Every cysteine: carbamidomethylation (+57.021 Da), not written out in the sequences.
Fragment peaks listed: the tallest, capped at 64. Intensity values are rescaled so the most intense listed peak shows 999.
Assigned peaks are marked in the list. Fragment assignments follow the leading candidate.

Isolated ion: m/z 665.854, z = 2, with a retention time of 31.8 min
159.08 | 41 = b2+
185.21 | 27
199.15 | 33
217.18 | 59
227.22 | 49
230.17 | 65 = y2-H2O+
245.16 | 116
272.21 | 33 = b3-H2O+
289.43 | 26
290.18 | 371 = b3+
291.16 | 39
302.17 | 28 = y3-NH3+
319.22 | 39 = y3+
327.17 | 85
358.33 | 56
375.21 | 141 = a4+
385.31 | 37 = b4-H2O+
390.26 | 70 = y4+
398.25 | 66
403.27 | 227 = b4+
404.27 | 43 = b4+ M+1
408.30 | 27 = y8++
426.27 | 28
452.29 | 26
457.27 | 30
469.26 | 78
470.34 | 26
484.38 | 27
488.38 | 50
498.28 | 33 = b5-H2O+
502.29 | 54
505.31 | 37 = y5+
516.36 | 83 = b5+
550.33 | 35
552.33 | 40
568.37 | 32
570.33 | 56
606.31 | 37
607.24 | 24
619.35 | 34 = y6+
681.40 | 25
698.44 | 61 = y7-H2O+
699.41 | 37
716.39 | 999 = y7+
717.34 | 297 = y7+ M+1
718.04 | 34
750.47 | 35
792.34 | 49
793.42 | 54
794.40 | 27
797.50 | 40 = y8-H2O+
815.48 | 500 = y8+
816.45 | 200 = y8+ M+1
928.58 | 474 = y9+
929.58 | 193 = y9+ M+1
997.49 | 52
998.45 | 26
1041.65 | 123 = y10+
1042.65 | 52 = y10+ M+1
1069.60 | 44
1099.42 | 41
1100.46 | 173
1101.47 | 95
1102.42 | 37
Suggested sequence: TGMIIVPNDAATK (confident, 99%)
Formula: C57H99N15O19S
Calculated monoisotopic mass: 1329.6962 Da
Bonds covered: 9 of 12
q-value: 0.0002
Precursor neutral mass: 1329.693 Da

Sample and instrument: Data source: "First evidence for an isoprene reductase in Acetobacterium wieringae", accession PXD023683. The sample: organism: enrichment culture (Acetobacterium wieringae and Comamonas sp.); material: cells; medium: H2/bicarbonate minimal medium; treatment: isoprene; time: 10 days. The protease used was trypsin. Which instrument and fragmentation? Orbitrap Fusion Lumos and HCD. Fragment masses are of low resolution, good to about 0.5 m/z.